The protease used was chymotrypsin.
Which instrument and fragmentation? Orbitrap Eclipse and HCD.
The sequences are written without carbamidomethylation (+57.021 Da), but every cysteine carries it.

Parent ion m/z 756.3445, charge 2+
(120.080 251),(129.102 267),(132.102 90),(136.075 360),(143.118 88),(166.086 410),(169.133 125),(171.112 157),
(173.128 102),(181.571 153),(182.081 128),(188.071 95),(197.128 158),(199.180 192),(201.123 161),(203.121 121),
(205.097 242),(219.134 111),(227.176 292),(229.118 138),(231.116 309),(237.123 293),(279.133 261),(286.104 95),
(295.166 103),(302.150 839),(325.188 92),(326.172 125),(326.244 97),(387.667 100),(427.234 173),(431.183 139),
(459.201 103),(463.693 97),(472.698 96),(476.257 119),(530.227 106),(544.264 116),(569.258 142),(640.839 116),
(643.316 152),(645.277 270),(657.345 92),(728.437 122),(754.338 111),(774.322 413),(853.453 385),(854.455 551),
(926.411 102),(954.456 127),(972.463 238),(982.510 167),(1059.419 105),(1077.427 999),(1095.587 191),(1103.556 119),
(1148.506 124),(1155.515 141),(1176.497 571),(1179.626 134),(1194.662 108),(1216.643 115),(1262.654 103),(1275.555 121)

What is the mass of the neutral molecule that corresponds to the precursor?
A neutral mass of 1510.674 Da follows from (m/z − 1.00728) × 2.

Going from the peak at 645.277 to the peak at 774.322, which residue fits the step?
The observed gap, 129.045, agrees with the residue mass of glutamate (E), 129.043.

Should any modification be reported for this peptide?
None.

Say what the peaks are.
166.09 → y1
237.12 → y2
459.20 → b4
645.28 → b5
774.32 → b6
387.67 → b6^2+
431.18 → b7^2+
1077.43 → b9
1176.50 → b10
1275.56 → b11
472.70 → b8-H2O^2+
1059.42 → b9-H2O
1148.51 → a10
120.08 → immonium F
136.08 → immonium Y

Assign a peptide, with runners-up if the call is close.
HASYWESTDVVAF - 0.99

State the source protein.
Membrane-associated phosphatidylinositol transfer protein 3 (PITPNM3, Q9BZ71), residues 575 to 587.

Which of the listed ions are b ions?
b4, b5, b6, b7, b9, b10 and b11.